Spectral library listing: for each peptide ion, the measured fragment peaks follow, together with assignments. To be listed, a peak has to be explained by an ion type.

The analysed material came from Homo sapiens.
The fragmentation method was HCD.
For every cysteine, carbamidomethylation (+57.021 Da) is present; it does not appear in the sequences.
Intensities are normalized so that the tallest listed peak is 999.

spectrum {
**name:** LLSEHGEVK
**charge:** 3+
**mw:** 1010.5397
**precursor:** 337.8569
peak_mz | I | Ion
110.0730 | 340 | imm. H
129.1037 | 782 | y1-H2O
130.0878 | 576 | y1-NH3
147.1140 | 572 | y1
173.1303 | 167 | int LS-CO
187.0739 | 70 | int GE
195.0893 | 71 | int HG
199.1824 | 876 | a2
201.1248 | 96 | int LS
246.1836 | 532 | y2
285.1594 | 556 | y5^2+
324.1324 | 89 | int EHG
340.6751 | 133 | y6-H2O^2+
393.1982 | 999 | y7^2+
432.2483 | 469 | y4
449.7383 | 465 | y8^2+
569.3093 | 918 | y5
698.3528 | 111 | y6
785.3881 | 442 | y7
}
Match confidence: high, 99%